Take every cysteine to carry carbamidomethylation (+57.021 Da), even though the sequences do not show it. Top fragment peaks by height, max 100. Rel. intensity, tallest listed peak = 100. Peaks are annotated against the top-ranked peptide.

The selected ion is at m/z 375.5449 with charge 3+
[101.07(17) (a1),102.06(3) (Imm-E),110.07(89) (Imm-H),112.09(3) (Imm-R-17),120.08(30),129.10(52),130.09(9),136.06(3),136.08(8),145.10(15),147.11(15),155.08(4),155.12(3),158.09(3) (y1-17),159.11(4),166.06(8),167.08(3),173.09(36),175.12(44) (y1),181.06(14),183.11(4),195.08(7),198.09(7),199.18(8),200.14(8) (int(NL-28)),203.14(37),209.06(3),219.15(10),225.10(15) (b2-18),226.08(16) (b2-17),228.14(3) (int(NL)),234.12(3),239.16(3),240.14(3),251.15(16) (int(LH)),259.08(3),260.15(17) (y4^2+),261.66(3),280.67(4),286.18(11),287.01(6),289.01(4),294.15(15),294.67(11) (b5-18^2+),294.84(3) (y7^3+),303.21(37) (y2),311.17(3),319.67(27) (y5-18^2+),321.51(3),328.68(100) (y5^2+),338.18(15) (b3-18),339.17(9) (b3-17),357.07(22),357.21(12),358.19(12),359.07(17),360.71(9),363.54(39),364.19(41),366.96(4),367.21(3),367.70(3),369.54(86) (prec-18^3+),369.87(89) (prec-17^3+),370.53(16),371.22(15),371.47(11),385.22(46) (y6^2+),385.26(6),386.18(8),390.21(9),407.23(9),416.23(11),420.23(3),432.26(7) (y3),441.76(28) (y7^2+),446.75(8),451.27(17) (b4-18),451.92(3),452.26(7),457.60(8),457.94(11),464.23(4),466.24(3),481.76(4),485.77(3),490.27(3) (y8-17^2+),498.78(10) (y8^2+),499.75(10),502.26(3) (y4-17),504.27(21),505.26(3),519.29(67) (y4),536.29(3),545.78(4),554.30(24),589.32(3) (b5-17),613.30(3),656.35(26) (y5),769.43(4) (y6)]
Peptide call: QNLLHSEKR
Conf.: firm, 99%
PTMs: none
Molecular formula: C47H81N17O15
Precursor error: +2.7 ppm
Bond coverage: 8 of 8
Source protein: Protein phosphatase 1 regulatory subunit 12A (PPP1R12A, O14974)
Protein positions: 287-295
Measured neutral mass: 1123.613 Da
Residues the ladder does not order: none

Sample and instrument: organism=Homo sapiens. Recorded for this sample: strain: HUVEC; material: endothelial cell lysate immunoprecipitate; treatment: VEGF; time: 10 min; extract: control IP (mouse IgG); method: nanoLC-MS/MS Q Exactive, label-free DDA. Digestion was done with trypsin. MS/MS fragmentation: HCD.